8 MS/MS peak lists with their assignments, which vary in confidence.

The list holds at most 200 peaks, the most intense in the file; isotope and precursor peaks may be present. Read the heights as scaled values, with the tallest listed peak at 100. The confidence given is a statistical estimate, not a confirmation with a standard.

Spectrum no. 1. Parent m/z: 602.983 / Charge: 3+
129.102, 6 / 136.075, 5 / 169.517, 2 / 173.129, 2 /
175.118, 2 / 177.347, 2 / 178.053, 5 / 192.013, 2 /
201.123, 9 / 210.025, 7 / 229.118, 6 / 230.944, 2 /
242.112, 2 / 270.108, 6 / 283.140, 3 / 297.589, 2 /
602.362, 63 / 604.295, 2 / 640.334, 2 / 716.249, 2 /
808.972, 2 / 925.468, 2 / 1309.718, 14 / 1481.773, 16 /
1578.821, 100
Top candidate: VEPD(+57.02)SQIVVPERPER, very weak
Neutral mass: 1805.927 Da
Ion assignments:
| m/z | ion |
|---|---|
| 175.12 | y1 |
| 201.12 | a2 |
| 229.12 | b2 |
| 242.11 | int. PD(+57.02)-28 |
| 270.11 | int. PD(+57.02) |
| 925.47 | b8 |
| 1309.72 | y11 |
| 1481.77 | y12 |
| 1578.82 | y13 |

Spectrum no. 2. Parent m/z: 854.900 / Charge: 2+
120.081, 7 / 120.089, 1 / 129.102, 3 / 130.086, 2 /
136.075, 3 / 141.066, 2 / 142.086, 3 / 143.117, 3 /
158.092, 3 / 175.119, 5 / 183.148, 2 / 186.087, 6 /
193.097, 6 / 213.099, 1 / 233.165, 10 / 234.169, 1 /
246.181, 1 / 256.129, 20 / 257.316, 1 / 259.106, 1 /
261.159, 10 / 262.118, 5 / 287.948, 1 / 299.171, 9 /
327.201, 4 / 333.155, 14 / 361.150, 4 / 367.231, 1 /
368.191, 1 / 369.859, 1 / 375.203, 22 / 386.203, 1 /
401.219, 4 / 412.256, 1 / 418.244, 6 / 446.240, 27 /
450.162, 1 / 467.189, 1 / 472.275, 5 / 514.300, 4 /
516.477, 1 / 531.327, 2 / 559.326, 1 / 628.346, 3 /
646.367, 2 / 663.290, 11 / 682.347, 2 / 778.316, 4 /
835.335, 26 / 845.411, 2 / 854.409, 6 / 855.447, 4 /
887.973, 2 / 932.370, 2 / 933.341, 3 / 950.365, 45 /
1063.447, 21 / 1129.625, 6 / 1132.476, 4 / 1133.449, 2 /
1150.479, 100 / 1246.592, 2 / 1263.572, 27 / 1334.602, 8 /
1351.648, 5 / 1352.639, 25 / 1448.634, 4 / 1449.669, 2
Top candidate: IFNAISLN(+0.98)GDNMNER, very strong
Mods: deamidation on N8
Matched intensity: 74%
Source protein: Conserved repeat domain protein (Fjoh_3952, A5FCV7)
Neutral mass: 1707.785 Da
Order not shown by the fragments: I1-F2, N11-E14
Ion assignments:
| m/z | ion |
|---|---|
| 120.08 | immonium F |
| 158.09 | y1-17 |
| 175.12 | y1 |
| 186.09 | int. NA |
| 233.17 | a2 |
| 234.17 | a2+i |
| 261.16 | b2 |
| 262.12 | int. FN |
| 299.17 | int. NAI |
| 333.16 | int. FNA |
| 375.20 | b3 |
| 386.20 | int. NAIS |
| 418.24 | a4 |
| 446.24 | b4 |
| 531.33 | a5 |
| 559.33 | b5 |
| 628.35 | b6-18 |
| 663.29 | y5 |
| 778.32 | y6 |
| 835.34 | y7 |
| 933.34 | y8-17 |
| 950.37 | y8 |
| 1063.45 | y9 |
| 1132.48 | y10-18 |
| 1133.45 | y10-17 |
| 1150.48 | y10 |
| 1263.57 | y11 |
| 1334.60 | y12 |
| 1448.63 | y13 |

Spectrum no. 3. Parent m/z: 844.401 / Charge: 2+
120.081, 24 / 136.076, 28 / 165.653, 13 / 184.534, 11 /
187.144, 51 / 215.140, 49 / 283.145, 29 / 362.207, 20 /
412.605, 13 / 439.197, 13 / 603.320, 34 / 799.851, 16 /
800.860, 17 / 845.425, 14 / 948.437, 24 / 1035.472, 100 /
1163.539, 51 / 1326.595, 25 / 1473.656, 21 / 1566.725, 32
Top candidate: none found
Neutral mass: 1686.787 Da

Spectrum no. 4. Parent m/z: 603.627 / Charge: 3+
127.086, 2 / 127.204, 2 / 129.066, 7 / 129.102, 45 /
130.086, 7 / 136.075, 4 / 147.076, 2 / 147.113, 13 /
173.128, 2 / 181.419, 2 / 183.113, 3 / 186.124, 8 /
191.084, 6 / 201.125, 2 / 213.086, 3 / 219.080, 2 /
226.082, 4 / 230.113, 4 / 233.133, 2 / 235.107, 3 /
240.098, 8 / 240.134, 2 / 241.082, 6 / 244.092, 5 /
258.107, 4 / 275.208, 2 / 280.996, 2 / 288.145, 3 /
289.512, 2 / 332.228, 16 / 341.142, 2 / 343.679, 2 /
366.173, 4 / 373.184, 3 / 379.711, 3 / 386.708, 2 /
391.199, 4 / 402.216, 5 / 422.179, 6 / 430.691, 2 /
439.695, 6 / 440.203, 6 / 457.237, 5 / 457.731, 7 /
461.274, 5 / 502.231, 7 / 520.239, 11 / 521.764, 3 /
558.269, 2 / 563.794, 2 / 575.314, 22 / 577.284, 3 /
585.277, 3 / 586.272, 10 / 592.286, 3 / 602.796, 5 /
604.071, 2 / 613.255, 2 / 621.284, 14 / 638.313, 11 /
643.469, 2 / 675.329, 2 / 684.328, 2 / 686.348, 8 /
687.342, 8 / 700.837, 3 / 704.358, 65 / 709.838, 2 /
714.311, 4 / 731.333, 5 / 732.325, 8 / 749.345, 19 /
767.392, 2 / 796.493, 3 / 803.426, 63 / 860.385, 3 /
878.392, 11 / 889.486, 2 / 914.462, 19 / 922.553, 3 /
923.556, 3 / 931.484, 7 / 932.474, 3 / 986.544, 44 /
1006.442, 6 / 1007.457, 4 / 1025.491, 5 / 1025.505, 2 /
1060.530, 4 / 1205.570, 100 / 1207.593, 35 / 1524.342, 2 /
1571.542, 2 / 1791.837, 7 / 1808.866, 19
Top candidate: (+27.99)-SFKETQEQVENEGKK, strong / S(+27.99)FKETQEQVENEGKK, very weak
Same sequence; the site is what is uncertain.
Mods: formylation on the N-terminus
Matched intensity: 57%
Source protein: Carboxyl-terminal processing protease (SAMN05444388_101511, A0A1M5GQG6)
Neutral mass: 1807.859 Da
Order not shown by the fragments: S1-K3
Ion assignments, taking the likeliest candidate:
| m/z | ion |
|---|---|
| 129.10 | y1-18 |
| 130.09 | y1-17 |
| 147.11 | y1 |
| 186.12 | int. GK |
| 226.08 | int. EN-18 |
| 230.11 | int. TQ |
| 235.11 | a2 |
| 240.10 | int. QE-18 |
| 244.09 | int. EN |
| 258.11 | int. QE |
| 275.21 | y2 |
| 332.23 | y3 |
| 343.68 | y6-18^2 |
| 366.17 | b6-18^2 |
| 373.18 | b3-18 |
| 391.20 | b3 |
| 402.22 | y7^2 |
| 430.69 | b7-18^2 |
| 439.70 | b7^2 |
| 457.24 | y8-18^2 |
| 457.73 | y8-17^2 |
| 461.27 | y4 |
| 502.23 | b4-18 |
| 520.24 | b4 |
| 521.76 | y9-18^2 |
| 575.31 | y5 |
| 621.28 | b5 |
| 686.35 | y6-18 |
| 700.84 | y12-18^2 |
| 704.36 | y6 |
| 709.84 | y12^2 |
| 731.33 | b6-18 |
| 732.33 | b6-17 |
| 749.35 | b6 |
| 803.43 | y7 |
| 860.39 | b7-18 |
| 878.39 | b7 |
| 914.46 | y8-17 |
| 931.48 | y8 |
| 1006.44 | b8 |
| 1060.53 | y9 |
| 1808.87 | prec |

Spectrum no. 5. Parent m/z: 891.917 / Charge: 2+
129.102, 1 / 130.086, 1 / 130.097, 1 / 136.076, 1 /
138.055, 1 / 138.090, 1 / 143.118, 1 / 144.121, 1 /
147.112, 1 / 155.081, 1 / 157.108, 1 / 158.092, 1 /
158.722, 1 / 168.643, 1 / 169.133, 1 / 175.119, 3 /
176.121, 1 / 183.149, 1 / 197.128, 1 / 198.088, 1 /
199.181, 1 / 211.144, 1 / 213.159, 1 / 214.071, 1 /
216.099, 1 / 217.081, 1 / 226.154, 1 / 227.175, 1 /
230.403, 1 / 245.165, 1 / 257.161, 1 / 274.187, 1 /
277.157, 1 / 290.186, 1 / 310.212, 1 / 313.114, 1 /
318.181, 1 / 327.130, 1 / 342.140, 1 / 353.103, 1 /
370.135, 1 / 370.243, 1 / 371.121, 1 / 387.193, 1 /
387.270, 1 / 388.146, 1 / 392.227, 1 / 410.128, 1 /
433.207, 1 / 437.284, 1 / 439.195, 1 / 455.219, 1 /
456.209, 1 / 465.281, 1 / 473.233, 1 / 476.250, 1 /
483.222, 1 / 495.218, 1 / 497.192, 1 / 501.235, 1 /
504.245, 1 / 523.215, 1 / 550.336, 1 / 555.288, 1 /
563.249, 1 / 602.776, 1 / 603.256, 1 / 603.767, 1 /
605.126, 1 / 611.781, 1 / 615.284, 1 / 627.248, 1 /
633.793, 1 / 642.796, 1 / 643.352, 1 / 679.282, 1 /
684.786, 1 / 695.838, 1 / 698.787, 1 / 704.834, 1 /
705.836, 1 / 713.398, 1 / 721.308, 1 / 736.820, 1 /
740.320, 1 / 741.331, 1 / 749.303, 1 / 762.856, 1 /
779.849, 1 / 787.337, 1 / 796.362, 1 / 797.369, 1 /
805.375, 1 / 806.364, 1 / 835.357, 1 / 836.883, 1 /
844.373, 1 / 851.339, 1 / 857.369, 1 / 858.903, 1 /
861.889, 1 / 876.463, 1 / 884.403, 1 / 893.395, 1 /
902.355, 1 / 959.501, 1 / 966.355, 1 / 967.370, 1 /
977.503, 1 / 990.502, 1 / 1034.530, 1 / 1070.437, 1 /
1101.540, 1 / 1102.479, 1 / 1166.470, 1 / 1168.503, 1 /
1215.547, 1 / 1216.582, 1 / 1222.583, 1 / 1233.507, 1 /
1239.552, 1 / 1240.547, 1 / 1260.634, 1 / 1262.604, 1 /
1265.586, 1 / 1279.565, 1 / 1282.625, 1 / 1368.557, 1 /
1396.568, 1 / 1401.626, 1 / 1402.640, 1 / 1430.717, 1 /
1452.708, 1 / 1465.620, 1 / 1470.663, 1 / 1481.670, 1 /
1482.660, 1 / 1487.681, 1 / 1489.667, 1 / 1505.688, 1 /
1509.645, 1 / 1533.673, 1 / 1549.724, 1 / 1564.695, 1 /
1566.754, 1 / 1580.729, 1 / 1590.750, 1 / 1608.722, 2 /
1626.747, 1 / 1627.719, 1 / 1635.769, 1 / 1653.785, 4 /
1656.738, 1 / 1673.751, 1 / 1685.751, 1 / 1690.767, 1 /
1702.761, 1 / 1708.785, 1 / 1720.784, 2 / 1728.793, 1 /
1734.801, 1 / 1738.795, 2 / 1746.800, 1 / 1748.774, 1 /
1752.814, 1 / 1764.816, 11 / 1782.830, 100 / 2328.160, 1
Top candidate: ESNGLPEGTYYYIVR + a sodium ion in place of a proton (+21.982 Da) (site open), weak
Neutral mass: 1781.819 Da
Ion assignments:
| m/z | ion |
|---|---|
| 136.08 | immonium Y |
| 157.11 | y1-18 |
| 158.09 | y1-17 |
| 175.12 | y1 |
| 176.12 | y1+i |
| 217.08 | b2 |
| 257.16 | y2-17 |
| 274.19 | y2 |
| 313.11 | b3-18 |
| 370.14 | b4-18 |
| 370.24 | y3-17 |
| 371.12 | b4-17 |
| 387.27 | y3 |
| 388.15 | b4 |
| 473.23 | a5 |
| 483.22 | b5-18 |
| 501.24 | b5 |
| 550.34 | y4 |
| 713.40 | y5 |
| 721.31 | a7 |
| 749.30 | b7 |
| 876.46 | y6 |
| 959.50 | y7-18 |
| 977.50 | y7 |
| 1034.53 | y8 |
| 1070.44 | b10 |
| 1233.51 | b11 |
| 1265.59 | y10-17 |
| 1282.63 | y10 |
| 1396.57 | b12 |
| 1452.71 | y12 |
| 1509.65 | b13 |
| 1549.72 | y13-17 |
| 1566.75 | y13 |
| 1580.73 | a14 |
| 1608.72 | b14 |
| 1635.77 | y14-18 |
| 1653.79 | y14 |
| 1782.83 | prec |

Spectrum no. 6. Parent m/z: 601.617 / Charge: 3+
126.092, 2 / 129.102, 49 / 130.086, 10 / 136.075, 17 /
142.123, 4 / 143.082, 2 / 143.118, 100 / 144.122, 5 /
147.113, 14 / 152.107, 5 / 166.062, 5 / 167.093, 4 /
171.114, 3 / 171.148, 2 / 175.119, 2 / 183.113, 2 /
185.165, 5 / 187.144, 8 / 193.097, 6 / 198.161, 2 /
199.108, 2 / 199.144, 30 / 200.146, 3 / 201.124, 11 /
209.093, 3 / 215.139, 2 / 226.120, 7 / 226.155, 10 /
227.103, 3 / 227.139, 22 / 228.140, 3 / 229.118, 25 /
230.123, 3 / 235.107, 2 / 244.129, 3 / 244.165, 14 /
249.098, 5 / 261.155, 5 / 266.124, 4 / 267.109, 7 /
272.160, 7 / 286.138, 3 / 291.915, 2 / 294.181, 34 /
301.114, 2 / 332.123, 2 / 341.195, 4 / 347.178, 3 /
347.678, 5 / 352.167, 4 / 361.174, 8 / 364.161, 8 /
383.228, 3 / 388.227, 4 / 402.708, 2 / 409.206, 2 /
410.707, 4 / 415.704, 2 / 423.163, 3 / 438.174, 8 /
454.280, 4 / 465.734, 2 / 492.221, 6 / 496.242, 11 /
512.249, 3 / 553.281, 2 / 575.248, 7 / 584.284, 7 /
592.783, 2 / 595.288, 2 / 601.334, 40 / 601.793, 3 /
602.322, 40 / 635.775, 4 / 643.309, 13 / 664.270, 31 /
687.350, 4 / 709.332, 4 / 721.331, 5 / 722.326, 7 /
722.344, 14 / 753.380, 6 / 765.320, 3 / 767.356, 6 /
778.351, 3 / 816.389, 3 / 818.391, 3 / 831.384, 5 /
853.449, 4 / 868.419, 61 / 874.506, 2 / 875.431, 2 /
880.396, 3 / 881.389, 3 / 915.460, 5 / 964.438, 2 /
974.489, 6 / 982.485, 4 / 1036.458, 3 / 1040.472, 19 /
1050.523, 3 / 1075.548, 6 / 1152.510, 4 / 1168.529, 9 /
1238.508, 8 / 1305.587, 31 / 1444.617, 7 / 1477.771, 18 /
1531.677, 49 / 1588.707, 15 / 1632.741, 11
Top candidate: (+57.02)-LTPEHQGDPQFSDFK, moderate / LTPE(+57.02)HQGDPQFSDFK, very weak
Same sequence; the site is what is uncertain.
Source protein: Type IX secretion system membrane protein PorP/SprF (Fjoh_3951, A5FCV6)
Neutral mass: 1801.829 Da
Ion assignments, taking the likeliest candidate:
| m/z | ion |
|---|---|
| 129.10 | y1-18 |
| 130.09 | y1-17 |
| 143.12 | a1 |
| 144.12 | a1+i |
| 147.11 | y1 |
| 171.11 | b1 |
| 199.11 | int. TP |
| 209.09 | int. PE-18 |
| 226.12 | int. PQ |
| 227.10 | int. PE |
| 235.11 | int. FS |
| 244.17 | a2 |
| 249.10 | int. EH-18 |
| 266.12 | int. HQ |
| 267.11 | int. EH |
| 272.16 | b2 |
| 294.18 | y2 |
| 301.11 | int. QGD |
| 364.16 | int. PEH |
| 409.21 | y3 |
| 410.71 | b7^2 |
| 438.17 | int. HQGD |
| 492.22 | y8^2 |
| 496.24 | y4 |
| 575.25 | int. PQFSD |
| 643.31 | y5 |
| 664.27 | int. PEHQGD |
| 868.42 | y7 |
| 1040.47 | y9 |
| 1168.53 | y10 |
| 1305.59 | y11 |
| 1531.68 | y13 |
| 1632.74 | y14 |

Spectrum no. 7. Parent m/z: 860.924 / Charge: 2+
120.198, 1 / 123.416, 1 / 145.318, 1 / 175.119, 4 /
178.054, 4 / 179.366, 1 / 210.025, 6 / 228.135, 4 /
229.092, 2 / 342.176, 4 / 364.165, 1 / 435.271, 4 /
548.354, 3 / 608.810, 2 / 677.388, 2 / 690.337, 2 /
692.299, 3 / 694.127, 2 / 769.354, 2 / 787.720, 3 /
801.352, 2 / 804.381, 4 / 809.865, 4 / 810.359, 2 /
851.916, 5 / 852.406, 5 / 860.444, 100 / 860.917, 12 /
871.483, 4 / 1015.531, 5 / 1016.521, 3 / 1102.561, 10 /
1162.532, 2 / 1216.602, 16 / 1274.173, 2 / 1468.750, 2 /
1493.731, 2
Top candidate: LNNYNSGSH(+57.02)EIFLR, moderate / LNNYNSGSHE(+57.02)IFLR, very weak
Same sequence; the site is what is uncertain.
Neutral mass: 1719.833 Da
Ion assignments, taking the likeliest candidate:
| m/z | ion |
|---|---|
| 175.12 | y1 |
| 228.14 | b2 |
| 229.09 | int. NN |
| 342.18 | b3 |
| 435.27 | y3 |
| 548.35 | y4 |
| 608.81 | y10^2 |
| 677.39 | y5 |
| 690.34 | y11^2 |
| 804.38 | y13^2 |
| 851.92 | prec-18^2 |
| 852.41 | prec-17^2 |
| 860.92 | prec^2 |
| 871.48 | y6 |
| 1015.53 | y8 |
| 1102.56 | y9 |
| 1216.60 | y10 |

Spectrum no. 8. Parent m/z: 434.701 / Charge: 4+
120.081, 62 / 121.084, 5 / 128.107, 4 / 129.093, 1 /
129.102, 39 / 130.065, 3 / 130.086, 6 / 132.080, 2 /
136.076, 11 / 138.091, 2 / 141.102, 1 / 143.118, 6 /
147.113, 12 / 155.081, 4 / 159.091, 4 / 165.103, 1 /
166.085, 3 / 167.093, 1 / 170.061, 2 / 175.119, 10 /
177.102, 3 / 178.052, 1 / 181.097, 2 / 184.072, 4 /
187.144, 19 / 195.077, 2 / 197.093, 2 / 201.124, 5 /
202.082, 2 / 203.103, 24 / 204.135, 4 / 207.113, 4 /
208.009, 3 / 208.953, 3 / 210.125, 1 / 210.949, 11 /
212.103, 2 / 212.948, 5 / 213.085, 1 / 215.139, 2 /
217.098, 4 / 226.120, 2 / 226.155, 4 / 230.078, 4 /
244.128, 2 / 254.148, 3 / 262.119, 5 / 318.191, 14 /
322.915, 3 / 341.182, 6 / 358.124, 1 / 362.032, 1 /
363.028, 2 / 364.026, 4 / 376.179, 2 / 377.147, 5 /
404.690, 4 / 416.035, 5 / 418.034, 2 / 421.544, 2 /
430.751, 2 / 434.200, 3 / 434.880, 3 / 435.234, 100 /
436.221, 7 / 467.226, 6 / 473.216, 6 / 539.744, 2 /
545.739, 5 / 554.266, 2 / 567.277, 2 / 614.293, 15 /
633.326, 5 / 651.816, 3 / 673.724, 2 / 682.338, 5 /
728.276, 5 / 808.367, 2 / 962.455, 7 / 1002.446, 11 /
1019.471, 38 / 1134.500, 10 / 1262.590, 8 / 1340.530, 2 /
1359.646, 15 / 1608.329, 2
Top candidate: FNDPKDPNH(+57.02)FYER, moderate
Neutral mass: 1734.775 Da
Ion assignments:
| m/z | ion |
|---|---|
| 120.08 | immonium F |
| 121.08 | immonium F+i |
| 136.08 | immonium Y |
| 175.12 | y1 |
| 202.08 | int. ND-28 |
| 212.10 | int. PN |
| 213.09 | int. DP |
| 226.16 | int. PK |
| 230.08 | int. ND |
| 244.13 | int. KD |
| 262.12 | b2 |
| 341.18 | int. DPK |
| 377.15 | b3 |
| 404.69 | y5^2 |
| 467.23 | y3 |
| 614.29 | y4 |
| 808.37 | y5 |
| 1002.45 | y7-17 |
| 1019.47 | y7 |
| 1134.50 | y8 |
| 1262.59 | y9 |
| 1359.65 | y10 |

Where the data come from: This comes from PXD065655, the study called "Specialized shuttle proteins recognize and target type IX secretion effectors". The sample was obtained from Flavobacterium johnsoniae. Proteolysis: trypsin. Source instrument: Q Exactive Plus. Processing: isotope clusters collapsed and converted to charge 1; other peaks left as measured.